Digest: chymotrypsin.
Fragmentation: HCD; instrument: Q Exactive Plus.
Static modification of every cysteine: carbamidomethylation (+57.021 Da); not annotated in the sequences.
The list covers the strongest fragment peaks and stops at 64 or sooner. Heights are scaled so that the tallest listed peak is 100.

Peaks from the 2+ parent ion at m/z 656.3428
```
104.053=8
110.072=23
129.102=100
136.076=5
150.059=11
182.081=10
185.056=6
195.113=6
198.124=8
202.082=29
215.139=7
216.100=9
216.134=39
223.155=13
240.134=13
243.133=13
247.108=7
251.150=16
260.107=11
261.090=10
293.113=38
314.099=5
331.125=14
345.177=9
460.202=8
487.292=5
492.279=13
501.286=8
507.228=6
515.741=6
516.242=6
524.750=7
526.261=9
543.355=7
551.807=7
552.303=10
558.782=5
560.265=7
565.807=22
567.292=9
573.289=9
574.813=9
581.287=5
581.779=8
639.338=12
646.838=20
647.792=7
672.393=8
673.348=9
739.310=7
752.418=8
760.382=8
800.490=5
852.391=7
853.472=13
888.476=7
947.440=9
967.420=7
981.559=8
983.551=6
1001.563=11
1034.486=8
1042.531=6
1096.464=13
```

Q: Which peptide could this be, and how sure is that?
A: SNEKTISKLEY
P(correct): 0.99

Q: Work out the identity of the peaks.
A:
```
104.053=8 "?"
110.072=23 "?"
129.102=100 "?"
136.076=5 "imm. Y"
150.059=11 "?"
182.081=10 "y1"
185.056=6 "b2-NH3"
195.113=6 "?"
198.124=8 "?"
202.082=29 "b2"
215.139=7 "?"
216.100=9 "?"
216.134=39 "?"
223.155=13 "?"
240.134=13 "?"
243.133=13 "?"
247.108=7 "?"
251.150=16 "?"
260.107=11 "?"
261.090=10 "?"
293.113=38 "y2-H2O"
314.099=5 "b3-NH3"
331.125=14 "b3"
345.177=9 "?"
460.202=8 "?"
487.292=5 "?"
492.279=13 "b9-H2O^2+"
501.286=8 "b9^2+"
507.228=6 "?"
515.741=6 "?"
516.242=6 "?"
524.750=7 "?"
526.261=9 "?"
543.355=7 "?"
551.807=7 "?"
552.303=10 "y4"
558.782=5 "?"
560.265=7 "b5"
565.807=22 "b10^2+"
567.292=9 "?"
573.289=9 "?"
574.813=9 "?"
581.287=5 "?"
581.779=8 "?"
639.338=12 "y5"
646.838=20 "?"
647.792=7 "?"
672.393=8 "?"
673.348=9 "b6"
739.310=7 "?"
752.418=8 "y6"
760.382=8 "b7"
800.490=5 "?"
852.391=7 "?"
853.472=13 "y7"
888.476=7 "b8"
947.440=9 "?"
967.420=7 "?"
981.559=8 "y8"
983.551=6 "b9-H2O"
1001.563=11 "b9"
1034.486=8 "?"
1042.531=6 "?"
1096.464=13 "?"
```

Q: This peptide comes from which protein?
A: Acylphosphatase-2 (ACYP2, P14621), residues 82 to 92.

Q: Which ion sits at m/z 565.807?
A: m/z 565.807 corresponds to b10^2+, i.e. the first 10 residues (SNEKTISKLE), charge 2+.